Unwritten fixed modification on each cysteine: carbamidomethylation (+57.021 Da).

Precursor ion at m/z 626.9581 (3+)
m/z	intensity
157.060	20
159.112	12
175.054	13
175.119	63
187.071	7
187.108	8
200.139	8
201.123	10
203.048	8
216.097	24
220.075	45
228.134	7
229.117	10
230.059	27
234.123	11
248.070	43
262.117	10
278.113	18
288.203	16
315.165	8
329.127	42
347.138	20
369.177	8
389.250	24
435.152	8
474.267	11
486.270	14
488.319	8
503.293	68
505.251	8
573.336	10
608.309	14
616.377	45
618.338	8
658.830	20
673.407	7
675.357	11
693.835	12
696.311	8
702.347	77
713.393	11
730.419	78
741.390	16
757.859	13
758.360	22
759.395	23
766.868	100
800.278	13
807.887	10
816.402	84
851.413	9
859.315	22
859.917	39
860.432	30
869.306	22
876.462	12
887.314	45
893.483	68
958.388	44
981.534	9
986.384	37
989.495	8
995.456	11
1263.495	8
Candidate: none found

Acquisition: Species listed for the study: Alteromonas macleodii and Ruegeria pomeroyi DSS-3. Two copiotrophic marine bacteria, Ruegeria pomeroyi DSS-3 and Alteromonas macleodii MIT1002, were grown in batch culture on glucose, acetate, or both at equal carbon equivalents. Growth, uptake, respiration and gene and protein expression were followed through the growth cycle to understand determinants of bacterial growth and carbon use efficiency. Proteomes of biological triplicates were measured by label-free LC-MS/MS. Experimental condition: strain: DSS-3; material: cells; medium: acetate. For digestion, trypsin was used. What were the spectra measured on? Orbitrap Fusion.